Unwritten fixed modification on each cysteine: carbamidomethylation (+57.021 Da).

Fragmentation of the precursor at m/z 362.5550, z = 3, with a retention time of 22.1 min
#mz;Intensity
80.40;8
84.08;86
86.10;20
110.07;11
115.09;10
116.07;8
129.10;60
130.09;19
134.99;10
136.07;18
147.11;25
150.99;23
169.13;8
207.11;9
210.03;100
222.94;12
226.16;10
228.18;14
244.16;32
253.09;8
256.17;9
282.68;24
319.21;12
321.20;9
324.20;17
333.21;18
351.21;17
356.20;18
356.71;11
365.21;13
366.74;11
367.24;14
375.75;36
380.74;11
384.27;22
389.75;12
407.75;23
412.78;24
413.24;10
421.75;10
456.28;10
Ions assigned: y1 +K (147.11), y2 +P (244.16), b2 +RV (256.17), b3 +K (384.27), b6^2+ +PM(ox)T (365.21), b7^2+ +L (421.75), y1-H2O (129.10), y1-NH3 (130.09), y2-H2O (226.16), y8-H2O^2+ (456.28), b6-H2O^2+ (356.20), b7-NH3^2+ (413.24), a2 (228.18), K-NH3 immonium (84.08), L/I immonium (86.10)
Sequence: RVKPM(ox)TLPK
Estimated confidence: near certain
Not ruled out: n/a
Formula: C48H88N14O12S
Calculated mass: 1084.6427 Da
Precursor error: +0.4 ppm
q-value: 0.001
Protein: 3-oxoacyl-[acyl-carrier-protein] synthase 2 (fabF, A0A0H2ZMK1)

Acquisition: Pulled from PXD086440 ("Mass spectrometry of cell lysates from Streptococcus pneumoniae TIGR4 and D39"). Species in the dataset: Streptococcus pneumoniae TIGR4 and Streptococcus pneumoniae D39. The sample: strain: D39; genotype: wild type; material: cell lysate; extract: size-exclusion fractions 4-5, >10 kDa, SDS-PAGE band. The sample was digested using trypsin. Acquisition instrument: Q Exactive HF.